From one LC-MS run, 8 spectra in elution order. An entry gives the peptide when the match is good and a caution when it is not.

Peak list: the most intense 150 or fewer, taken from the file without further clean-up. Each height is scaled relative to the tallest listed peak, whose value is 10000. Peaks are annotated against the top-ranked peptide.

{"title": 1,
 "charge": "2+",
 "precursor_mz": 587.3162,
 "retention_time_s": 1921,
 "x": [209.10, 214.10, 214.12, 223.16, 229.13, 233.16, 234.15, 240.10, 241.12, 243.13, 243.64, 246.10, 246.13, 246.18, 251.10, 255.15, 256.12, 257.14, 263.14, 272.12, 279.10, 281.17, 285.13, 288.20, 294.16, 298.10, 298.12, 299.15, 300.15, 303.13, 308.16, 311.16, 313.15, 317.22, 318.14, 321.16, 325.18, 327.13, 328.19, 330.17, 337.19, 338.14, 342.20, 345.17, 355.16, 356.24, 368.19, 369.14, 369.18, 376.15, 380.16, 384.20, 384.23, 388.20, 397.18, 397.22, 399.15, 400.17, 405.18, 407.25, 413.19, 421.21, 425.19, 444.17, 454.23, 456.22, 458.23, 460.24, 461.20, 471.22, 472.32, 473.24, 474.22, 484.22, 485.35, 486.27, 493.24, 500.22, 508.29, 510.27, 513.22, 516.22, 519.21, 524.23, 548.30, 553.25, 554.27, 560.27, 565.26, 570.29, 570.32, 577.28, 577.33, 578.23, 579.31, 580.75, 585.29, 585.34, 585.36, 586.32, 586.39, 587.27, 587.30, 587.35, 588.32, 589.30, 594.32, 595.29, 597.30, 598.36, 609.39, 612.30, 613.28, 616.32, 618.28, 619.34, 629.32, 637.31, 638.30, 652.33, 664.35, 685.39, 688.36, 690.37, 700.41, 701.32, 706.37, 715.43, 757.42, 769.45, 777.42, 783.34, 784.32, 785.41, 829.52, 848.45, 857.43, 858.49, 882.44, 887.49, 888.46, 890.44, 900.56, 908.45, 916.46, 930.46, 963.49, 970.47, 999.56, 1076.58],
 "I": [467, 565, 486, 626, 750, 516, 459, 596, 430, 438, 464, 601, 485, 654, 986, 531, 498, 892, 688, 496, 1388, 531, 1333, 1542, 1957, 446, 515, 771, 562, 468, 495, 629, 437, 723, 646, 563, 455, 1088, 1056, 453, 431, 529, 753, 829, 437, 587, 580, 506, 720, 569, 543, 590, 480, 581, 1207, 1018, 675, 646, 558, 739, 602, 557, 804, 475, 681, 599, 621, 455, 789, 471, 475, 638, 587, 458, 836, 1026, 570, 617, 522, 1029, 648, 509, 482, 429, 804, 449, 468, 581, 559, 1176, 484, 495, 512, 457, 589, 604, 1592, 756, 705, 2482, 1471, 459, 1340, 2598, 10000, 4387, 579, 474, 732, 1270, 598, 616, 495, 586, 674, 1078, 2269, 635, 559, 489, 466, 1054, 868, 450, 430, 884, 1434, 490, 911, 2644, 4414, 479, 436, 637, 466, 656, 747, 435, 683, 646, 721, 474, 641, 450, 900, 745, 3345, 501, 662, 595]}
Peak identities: y2 246.18, y7-NH3++ 345.17, b3 397.22, y9-H2O++ 473.24, y5 548.30, y6 619.34, y7-H2O 688.36, y7 706.37, y8 777.42, y9 963.49, y10 1076.58
Suggested sequence: PLWASASNTVK (99%)
Modifications: none
Bonds covered: 7 of 10
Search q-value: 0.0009

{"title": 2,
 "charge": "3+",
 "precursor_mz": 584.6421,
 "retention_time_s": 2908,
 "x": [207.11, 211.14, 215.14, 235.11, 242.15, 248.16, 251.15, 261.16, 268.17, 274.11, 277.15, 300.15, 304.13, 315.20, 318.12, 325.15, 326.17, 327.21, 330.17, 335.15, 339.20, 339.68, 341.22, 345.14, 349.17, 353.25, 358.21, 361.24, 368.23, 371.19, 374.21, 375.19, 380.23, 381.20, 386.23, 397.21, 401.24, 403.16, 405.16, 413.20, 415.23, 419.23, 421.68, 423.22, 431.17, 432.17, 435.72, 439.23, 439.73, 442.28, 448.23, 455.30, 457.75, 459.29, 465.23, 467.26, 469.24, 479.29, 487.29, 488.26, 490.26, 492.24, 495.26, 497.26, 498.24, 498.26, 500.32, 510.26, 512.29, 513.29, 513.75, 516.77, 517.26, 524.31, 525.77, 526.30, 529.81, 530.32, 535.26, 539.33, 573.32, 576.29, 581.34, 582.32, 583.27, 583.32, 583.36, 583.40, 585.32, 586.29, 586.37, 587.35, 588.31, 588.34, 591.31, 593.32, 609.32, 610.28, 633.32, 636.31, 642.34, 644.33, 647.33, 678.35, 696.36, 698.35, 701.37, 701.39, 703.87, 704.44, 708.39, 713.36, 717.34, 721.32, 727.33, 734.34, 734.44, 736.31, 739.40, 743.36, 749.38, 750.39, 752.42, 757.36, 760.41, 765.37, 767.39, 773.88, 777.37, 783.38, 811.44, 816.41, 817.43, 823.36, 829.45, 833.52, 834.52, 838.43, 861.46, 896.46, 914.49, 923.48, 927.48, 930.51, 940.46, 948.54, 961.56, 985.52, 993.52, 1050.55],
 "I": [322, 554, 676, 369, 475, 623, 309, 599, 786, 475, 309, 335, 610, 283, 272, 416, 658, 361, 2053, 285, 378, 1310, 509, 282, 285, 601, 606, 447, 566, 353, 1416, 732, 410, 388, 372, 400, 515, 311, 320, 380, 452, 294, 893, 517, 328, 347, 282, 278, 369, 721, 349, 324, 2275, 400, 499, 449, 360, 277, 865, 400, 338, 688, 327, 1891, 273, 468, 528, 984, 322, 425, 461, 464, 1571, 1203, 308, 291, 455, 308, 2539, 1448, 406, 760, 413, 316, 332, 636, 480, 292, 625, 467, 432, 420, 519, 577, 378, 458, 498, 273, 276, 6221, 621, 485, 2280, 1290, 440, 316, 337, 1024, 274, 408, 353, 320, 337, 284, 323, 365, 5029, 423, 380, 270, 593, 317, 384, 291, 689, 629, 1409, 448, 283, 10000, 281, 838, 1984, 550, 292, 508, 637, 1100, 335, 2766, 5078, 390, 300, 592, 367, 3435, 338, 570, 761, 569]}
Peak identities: b2 211.14, int. GLA 242.15, int. PGL 268.17, y2-NH3 318.12, b3 326.17, y2 335.15, int. APGL 339.20, int. PSVS 371.19, int. IDPS 413.20, b4 423.22, y3 448.23, y8++ 457.75, int. PGLAQ 467.26, b5-H2O 492.24, b5 510.26, y4 576.29, b6-H2O 591.31, b6 609.32, y5 647.33, b7-H2O 678.35, a8 739.40, b8-H2O 749.38, b8-H2O M+1 750.39, y6 760.41, b8 767.39, y7 817.43, b9 838.43, y8 914.49, y9 985.52
Suggested sequence: PIDPSVSAAPGLAQLC[+57.0215]R (99%)
Modifications: carbamidomethylation on C16
Bonds covered: 13 of 16
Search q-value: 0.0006

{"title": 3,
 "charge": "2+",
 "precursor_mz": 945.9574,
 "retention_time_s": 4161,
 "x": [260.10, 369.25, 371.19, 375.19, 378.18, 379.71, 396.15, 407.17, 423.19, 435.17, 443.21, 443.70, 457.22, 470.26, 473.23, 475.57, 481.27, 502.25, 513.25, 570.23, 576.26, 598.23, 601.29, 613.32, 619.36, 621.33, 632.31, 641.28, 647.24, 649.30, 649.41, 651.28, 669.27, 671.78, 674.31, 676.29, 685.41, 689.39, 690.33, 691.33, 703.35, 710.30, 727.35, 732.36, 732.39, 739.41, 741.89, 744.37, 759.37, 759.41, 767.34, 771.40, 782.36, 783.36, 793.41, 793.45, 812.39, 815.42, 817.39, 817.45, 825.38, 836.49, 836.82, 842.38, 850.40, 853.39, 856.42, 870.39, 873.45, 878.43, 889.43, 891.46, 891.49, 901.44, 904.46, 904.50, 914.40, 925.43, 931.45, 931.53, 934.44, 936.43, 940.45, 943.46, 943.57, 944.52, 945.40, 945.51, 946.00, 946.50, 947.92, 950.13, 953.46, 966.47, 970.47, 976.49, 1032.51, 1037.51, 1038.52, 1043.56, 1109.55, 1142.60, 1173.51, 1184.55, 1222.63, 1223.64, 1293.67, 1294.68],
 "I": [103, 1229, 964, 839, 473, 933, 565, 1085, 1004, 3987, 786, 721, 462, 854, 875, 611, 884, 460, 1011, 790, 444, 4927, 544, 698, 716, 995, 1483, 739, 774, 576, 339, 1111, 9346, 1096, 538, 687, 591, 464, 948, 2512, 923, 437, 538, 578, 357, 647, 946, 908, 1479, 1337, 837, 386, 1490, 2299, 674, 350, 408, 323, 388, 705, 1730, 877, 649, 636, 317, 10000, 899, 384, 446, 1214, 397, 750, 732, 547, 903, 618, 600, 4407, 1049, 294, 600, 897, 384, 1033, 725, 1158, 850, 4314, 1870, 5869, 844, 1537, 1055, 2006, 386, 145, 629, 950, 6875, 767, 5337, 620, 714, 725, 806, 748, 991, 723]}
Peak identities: y3 375.19, a4 407.17, b4 435.17, b5 598.23, a6 641.28, b6 669.27, y7-NH3 674.31, y7 691.33, b7 782.36, b8 853.39, y9 925.43, b9 966.47, b10 1037.51, y10 1038.52, y11 1109.55, y12 1222.63, y12 M+1 1223.64, y13 1293.67, y13 M+1 1294.68
Suggested sequence: [+26.0157]-YGGMYALALAYSGTANNK (90%)
Modifications: an acetaldehyde adduct on the N-terminus
Bonds covered: 9 of 17
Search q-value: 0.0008

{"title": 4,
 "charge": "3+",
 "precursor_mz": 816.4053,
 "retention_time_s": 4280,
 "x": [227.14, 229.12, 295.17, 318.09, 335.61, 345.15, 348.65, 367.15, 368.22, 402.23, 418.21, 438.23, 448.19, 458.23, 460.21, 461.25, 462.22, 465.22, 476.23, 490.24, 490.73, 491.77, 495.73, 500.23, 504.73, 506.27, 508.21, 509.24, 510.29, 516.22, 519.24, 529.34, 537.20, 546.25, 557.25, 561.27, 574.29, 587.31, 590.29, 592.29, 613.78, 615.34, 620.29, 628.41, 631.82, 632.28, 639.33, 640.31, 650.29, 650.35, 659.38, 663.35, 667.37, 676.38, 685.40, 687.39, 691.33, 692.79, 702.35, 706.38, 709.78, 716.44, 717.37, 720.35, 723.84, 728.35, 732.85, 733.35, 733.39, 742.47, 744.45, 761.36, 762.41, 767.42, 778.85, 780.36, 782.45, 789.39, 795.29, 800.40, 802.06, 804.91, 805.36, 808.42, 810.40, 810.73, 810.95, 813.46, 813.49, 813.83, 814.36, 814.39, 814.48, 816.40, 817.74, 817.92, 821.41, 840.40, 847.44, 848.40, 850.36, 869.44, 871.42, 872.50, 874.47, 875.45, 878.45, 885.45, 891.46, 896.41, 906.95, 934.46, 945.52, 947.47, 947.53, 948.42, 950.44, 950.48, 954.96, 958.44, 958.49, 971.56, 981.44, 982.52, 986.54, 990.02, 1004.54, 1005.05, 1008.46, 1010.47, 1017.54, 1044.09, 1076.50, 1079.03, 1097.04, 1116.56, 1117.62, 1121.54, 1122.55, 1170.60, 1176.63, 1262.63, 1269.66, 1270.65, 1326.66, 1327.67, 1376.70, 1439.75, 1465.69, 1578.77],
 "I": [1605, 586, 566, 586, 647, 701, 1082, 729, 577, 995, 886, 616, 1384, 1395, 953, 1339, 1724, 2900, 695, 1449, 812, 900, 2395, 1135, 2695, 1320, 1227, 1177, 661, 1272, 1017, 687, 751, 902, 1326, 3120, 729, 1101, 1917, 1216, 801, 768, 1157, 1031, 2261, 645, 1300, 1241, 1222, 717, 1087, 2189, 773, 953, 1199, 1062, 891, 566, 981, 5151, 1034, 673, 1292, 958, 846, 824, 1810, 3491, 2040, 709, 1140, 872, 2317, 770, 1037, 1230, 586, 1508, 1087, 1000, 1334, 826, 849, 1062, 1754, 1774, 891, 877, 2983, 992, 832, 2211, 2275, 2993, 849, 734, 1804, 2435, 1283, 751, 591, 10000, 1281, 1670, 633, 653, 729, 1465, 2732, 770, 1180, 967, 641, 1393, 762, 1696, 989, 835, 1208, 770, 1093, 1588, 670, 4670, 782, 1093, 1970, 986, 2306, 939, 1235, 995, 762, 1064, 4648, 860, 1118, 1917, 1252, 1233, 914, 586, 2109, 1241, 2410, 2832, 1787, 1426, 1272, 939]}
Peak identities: no ion series assigned
Suggested sequence: unknown

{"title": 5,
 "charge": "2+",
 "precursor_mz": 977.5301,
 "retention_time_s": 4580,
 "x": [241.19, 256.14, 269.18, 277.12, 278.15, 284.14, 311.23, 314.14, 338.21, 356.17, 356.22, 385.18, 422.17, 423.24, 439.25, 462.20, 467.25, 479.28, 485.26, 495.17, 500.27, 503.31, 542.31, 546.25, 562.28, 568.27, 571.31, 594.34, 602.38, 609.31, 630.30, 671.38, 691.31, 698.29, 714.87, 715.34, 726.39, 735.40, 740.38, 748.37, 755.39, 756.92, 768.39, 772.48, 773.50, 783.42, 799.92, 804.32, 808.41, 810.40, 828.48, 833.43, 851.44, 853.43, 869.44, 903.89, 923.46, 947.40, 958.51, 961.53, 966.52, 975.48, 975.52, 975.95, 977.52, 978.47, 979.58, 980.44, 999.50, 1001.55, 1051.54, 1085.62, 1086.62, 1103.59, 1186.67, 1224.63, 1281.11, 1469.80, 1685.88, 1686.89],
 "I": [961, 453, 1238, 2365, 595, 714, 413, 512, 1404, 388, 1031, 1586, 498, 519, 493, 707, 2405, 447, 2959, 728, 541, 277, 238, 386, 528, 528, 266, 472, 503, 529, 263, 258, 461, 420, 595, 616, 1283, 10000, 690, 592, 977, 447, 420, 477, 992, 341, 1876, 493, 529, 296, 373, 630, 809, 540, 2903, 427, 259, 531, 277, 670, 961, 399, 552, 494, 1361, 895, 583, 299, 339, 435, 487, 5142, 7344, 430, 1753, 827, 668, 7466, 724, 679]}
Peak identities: a2 241.19, int. PW-CO 256.14, b2 269.18, int. PW 284.14, int. SEP 314.14, b3-H2O 338.21, b3 356.22, int. PWT 385.18, b4-H2O 467.25, b4 485.26, y5 503.31, y6 602.38, y14-H2O++ 726.39, y14++ 735.40, b6 768.39, y8 772.48, y15++ 799.92, b7-H2O 851.44, b7 869.44, p++ 977.52, y11 1085.62, y12 1186.67, y14 1469.80, y16 1685.88, y16 M+1 1686.89
Suggested sequence: [+42.0106]-LLSEPWTPESGLVTAALK (40%); else none of these (60%)

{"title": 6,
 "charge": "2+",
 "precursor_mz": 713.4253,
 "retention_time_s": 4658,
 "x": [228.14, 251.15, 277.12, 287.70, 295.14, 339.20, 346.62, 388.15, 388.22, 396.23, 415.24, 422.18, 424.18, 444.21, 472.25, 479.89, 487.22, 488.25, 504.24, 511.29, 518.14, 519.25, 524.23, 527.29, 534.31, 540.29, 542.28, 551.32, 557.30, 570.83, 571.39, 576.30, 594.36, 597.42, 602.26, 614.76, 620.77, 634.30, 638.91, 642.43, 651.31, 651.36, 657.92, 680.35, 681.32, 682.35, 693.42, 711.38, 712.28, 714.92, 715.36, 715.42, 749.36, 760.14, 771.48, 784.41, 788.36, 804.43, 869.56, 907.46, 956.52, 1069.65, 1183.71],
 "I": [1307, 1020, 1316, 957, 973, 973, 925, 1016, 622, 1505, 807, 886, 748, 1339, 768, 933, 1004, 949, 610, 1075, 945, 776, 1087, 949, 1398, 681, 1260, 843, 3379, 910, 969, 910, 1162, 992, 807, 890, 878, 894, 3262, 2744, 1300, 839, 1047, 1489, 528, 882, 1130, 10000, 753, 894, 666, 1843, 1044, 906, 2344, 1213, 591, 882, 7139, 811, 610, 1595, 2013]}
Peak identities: b4 444.21, b5 557.30, y5 571.39, y6 642.43, b7 784.41, y8 869.56, y10 1069.65, y11 1183.71
Suggested sequence: [+42.0106]-LSNSLVQAVALLR (85%); else none of these (15%)
Modifications: acetylation on the N-terminus
Bonds covered: 6 of 12
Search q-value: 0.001

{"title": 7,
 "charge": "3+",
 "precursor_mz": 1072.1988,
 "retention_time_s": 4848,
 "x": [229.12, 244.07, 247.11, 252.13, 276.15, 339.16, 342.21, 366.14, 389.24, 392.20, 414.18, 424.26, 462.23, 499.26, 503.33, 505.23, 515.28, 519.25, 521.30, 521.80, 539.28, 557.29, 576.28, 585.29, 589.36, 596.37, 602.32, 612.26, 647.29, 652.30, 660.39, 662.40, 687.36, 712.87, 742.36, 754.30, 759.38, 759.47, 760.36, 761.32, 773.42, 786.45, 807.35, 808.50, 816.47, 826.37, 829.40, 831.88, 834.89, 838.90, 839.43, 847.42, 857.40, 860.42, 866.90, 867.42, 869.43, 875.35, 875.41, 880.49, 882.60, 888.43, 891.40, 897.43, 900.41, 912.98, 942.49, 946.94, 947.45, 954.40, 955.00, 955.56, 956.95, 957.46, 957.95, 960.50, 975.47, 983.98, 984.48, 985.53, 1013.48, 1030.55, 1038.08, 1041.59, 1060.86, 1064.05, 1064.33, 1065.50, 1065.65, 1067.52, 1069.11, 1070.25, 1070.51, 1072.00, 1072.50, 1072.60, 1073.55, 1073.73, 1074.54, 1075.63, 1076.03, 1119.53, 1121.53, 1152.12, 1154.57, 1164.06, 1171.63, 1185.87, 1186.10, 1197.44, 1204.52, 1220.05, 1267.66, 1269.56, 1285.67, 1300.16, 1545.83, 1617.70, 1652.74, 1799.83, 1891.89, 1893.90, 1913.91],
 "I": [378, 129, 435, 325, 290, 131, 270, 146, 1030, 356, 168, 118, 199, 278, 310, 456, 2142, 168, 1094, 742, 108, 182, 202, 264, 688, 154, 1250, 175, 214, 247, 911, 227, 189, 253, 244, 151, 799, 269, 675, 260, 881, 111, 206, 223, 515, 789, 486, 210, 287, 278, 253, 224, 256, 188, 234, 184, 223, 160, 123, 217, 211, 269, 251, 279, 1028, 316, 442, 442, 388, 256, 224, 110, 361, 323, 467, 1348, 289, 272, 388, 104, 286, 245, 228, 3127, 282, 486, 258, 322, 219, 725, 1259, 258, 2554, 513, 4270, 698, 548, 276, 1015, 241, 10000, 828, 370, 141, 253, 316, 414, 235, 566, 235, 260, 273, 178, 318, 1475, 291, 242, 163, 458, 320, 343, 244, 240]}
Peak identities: y2 276.15, y3 389.24, int. FLDE 505.23, y10++ 521.30, y10++ M+1 521.80, y5 589.36, b6 647.29, y6 660.39, y7 759.47, y14++ 773.42, y8 816.47, b8-H2O 829.40, b8 847.42, b9-H2O 942.49, b9 960.50, y10 1041.59, y12-H2O 1267.66, y12 1285.67, y14 1545.83
Suggested sequence: LASPDYLSIC[+57.0215]QC[+57.0215]LM[+15.9949]FLDEPQGVASILEK selected as M+1 (90%)
Modifications: carbamidomethylation on C10, carbamidomethylation on C12 and oxidation on M14
Bonds covered: 12 of 27
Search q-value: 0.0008

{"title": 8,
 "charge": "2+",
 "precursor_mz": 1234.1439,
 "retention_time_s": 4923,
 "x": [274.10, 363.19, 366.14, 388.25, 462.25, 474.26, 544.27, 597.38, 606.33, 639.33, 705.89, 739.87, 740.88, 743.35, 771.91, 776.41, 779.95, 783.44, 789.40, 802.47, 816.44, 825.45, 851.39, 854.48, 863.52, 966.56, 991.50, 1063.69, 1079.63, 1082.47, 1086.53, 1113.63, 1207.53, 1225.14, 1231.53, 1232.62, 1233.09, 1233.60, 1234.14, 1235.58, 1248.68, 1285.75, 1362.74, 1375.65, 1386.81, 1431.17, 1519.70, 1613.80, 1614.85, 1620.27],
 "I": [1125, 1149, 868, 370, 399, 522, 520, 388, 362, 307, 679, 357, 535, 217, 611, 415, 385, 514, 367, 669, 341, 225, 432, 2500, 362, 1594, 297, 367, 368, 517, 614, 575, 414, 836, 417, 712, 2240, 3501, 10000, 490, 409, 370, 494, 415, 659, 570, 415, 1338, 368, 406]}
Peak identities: y3 363.19, y4 462.25, b5 597.38, b7 783.44, y7 851.39, b8 854.48, p-H2O++ 1225.14, y14 1613.80
Suggested sequence: IAIWLADAPQPVLEVMEEVSEK (85%); else none of these (15%)
Modifications: none
Bonds covered: 6 of 21
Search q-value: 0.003
Cleavage: one end was not made by the enzyme

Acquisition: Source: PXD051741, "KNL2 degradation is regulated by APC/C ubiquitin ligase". This sample is of Arabidopsis thaliana origin. Experimental condition: extract: IgG bead affinity purification, in-gel tryptic digest. Enzyme: trypsin. Instrument | maXis.